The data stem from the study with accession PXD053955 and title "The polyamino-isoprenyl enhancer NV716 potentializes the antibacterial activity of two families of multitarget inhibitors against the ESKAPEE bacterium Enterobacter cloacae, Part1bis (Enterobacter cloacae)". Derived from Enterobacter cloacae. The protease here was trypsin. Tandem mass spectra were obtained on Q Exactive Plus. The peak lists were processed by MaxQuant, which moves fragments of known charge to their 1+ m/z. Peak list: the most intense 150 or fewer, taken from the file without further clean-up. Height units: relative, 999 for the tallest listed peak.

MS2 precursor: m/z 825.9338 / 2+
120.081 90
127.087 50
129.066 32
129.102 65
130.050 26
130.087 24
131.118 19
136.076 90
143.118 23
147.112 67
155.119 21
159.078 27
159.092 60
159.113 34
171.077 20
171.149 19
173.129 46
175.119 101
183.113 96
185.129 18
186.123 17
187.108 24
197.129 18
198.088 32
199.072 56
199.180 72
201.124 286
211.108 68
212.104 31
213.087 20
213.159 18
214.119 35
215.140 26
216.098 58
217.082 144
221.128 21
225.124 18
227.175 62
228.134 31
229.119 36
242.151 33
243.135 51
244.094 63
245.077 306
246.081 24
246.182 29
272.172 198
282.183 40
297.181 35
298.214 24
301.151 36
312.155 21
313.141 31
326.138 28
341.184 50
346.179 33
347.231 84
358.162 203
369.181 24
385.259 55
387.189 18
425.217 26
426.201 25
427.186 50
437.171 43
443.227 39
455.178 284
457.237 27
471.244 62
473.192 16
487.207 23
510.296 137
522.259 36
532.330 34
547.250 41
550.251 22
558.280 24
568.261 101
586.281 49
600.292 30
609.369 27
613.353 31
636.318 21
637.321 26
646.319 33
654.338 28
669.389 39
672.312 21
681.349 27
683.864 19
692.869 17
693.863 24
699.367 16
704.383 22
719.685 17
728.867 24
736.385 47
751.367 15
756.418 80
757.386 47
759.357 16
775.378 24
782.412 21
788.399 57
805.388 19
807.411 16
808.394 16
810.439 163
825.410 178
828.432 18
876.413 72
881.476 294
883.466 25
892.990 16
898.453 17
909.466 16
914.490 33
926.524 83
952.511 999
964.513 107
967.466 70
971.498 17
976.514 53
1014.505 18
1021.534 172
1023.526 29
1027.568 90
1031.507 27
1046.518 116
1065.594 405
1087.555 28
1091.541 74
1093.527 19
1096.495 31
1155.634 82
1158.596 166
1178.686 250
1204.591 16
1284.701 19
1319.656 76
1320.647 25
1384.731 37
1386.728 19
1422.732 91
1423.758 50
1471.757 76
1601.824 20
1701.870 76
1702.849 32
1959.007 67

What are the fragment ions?
147.112 [y1]; 246.182 [y2]; 347.231 [y3]; 510.296 [y4]; 609.369 [y5]; 810.439 [y7]; 881.476 [y8]; 952.511 [y9]; 1065.594 [y10]; 1178.686 [y11]; 1422.732 [y13]; 229.119 [b2]; 473.192 [b4]; 586.281 [b5]; 699.367 [b6]; 129.102 [y1-H2O]; 130.087 [y1-NH3]; 211.108 [b2-H2O]; 326.138 [b3-H2O]; 455.178 [b4-H2O]; 568.261 [b5-H2O]; 681.349 [b6-H2O]; 201.124 [a2]; 558.280 [a5]; 159.078 [int AS]; 185.129 [int IA]; 186.123 [int NV-CO]; 199.180 [int LI-CO]; 214.119 [int NV]; 215.140 [int EL-CO]; 217.082 [int N[Deamidated]E-CO]; 225.124 [int EL-H2O]; 227.175 [int LI]; 243.135 [int EL]; 245.077 [int N[Deamidated]E]; 298.214 [int LIA]; 301.151 [int SNV]; 358.162 [int N[Deamidated]EL]; 471.244 [int N[Deamidated]ELI]; 136.076 [imm(Y)]; 246.081 [int N[Deamidated]E iso1]

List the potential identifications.
#1 EVN[Deamidated]ELIAASNVYTVK 99%

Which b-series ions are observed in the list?
b2, b4, b5 and b6.